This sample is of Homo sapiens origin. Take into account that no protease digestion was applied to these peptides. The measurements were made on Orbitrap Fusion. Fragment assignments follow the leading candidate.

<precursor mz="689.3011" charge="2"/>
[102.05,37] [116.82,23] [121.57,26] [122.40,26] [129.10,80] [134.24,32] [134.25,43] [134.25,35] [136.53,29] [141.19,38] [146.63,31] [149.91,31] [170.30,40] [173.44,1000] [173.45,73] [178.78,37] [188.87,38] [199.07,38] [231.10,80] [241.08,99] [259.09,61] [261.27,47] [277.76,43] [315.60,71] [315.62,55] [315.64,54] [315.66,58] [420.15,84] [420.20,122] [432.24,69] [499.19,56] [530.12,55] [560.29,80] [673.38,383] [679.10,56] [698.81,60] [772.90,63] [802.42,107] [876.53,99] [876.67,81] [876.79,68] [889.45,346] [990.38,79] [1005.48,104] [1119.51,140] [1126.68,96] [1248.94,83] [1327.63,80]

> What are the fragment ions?
673.38 y(5) | 889.45 y(7) | 1119.51 y(9) | 802.42 y(6) | 241.08 b(2)-18 | 231.10 a(2) | 560.29 y(4) | 432.24 y(3) | 259.09 b(2) | 102.05 a(1)

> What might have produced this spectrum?
EEDDSELQRAW
Probability correct: 99%
Alternative assignments: n/a

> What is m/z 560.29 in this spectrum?
The peak at m/z 560.29 is the ion y(4), which here means the last 4 residues (QRAW), charge 1+.

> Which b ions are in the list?
b2.

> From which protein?
Nuclear cap-binding protein subunit 3 (NCBP3, Q53F19), residues 571 to 581.